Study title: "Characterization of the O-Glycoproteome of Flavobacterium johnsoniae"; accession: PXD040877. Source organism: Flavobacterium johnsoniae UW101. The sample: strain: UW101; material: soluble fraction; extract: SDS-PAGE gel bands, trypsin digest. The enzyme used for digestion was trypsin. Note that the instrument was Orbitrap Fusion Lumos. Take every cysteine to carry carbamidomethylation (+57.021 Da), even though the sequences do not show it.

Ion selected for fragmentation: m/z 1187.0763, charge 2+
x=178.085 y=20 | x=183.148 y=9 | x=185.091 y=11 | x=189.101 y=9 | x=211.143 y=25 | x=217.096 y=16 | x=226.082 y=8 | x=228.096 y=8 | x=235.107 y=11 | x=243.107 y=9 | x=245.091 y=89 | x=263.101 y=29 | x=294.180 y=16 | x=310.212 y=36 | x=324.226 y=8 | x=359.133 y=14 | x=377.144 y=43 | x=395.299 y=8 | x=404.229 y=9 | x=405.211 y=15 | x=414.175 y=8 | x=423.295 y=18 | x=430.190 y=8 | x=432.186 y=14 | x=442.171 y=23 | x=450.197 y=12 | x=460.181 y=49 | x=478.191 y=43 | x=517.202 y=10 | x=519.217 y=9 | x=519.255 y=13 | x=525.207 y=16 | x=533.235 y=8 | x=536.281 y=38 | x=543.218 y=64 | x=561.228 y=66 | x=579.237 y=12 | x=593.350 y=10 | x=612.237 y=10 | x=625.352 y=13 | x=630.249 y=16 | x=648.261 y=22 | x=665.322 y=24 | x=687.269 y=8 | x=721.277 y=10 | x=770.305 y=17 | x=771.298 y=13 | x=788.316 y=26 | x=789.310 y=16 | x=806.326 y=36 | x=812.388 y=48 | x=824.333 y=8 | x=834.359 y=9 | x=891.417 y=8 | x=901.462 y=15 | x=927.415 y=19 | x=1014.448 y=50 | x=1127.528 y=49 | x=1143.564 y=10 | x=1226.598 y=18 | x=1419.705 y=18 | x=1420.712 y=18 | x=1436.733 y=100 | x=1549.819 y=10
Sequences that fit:
1. [Acetyl]-YGNTTSGTLPLVLSDFENQFK 0.90
Modified residues: acetylation on the N-terminus; Chemical formula: C107H161N25O36; Theoretical neutral mass: 2372.1536 Da; Cleavages seen: 14 of 20; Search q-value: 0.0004; Source protein: Beta-ketoacyl-[acyl-carrier-protein] synthase III (fabH, A5FM89); Organism: Flavobacterium johnsoniae; Precursor neutral mass: 2372.138 Da; Stretches of unproven order: Y1-G2, S6-T8, P10-L11, N18-Q19, F20-K21
Peak annotations:
- y2, 294.180
- y4, 536.281
- y5, 665.322
- y6, 812.388
- y7, 927.415
- y8, 1014.448
- y9, 1127.528
- y10, 1226.598
- y12, 1436.733
- y13, 1549.819
- b2, 263.101
- b3, 377.144
- b4, 478.191
- b5, 579.237
- b8, 824.333
- y3-18, 404.229
- y3-17, 405.211
- y4-17, 519.255
- y12-17, 1419.705
- b2-18, 245.091
- b3-18, 359.133
- b4-18, 460.181
- b5-18, 561.228
- b6-18, 648.261
- b8-18, 806.326
- a1, 178.085
- a2, 235.107
- a4, 450.197
- int. LP-28, 183.148
- int. LP, 211.143
- int. NQ, 243.107
- int. PLV, 310.212
- int. LPL, 324.226
- int. LPLV, 423.295
- int. FENQ, 519.217
- int. PLVLSD, 625.352
- y12-17 13C, 1420.712